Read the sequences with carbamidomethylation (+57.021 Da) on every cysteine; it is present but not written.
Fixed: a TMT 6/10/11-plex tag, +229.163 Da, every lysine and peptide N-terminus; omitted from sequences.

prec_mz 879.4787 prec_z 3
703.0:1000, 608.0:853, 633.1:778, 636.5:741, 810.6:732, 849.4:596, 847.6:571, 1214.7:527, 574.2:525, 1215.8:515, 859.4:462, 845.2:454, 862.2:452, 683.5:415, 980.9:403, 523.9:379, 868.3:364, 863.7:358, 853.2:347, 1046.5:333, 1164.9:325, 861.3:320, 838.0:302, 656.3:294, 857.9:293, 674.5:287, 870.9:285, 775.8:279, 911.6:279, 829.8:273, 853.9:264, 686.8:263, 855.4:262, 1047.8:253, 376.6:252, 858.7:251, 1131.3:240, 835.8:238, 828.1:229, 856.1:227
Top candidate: SVDSLTFSVVTGPAPSQEAGTK, probability 85%
Modified residues: only the fixed ones; Elemental formula: C110[13C]8H192N26[15N]2O39; Theoretical neutral mass: 2635.4111 Da; Mass error: +1.2 ppm; Backbone bonds with an ion: 7 of 21; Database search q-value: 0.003; Protein match: Protein-glutamine gamma-glutamyltransferase 2 (TGM2, P21980); Residues: 53-74; Organism: Homo sapiens; Observed mass: 2635.414 Da; Specificity: one end was not made by the enzyme
What each peak is: 703.0 -> b12-H2O²⁺, 608.0 -> y10²⁺, 636.5 -> y11²⁺, 1214.7 -> y10, 862.2 -> y6, 683.5 -> b11²⁺, 523.9 -> y8²⁺, 1046.5 -> y8, 674.5 -> b11-H2O²⁺, 829.8 -> y15²⁺, 686.8 -> y12²⁺, 1131.3 -> b21²⁺

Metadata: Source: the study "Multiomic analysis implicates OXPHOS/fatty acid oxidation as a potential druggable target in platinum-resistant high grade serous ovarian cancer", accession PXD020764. The specimen is from Homo sapiens. The sample: material: cells; health: high grade serous ovarian cancer; extract: acetyl-lysine peptide enrichment (acetylome); multiplexed conditions: cell line pairs (platinum-sensitive and resistant), carboplatin 8 h, 24 h or vehicle, plus bridge channel. The protein sample was treated with trypsin for digestion. Instrument = Orbitrap Fusion; fragmentation = CID. Fragment m/z values are accurate only to about 0.5.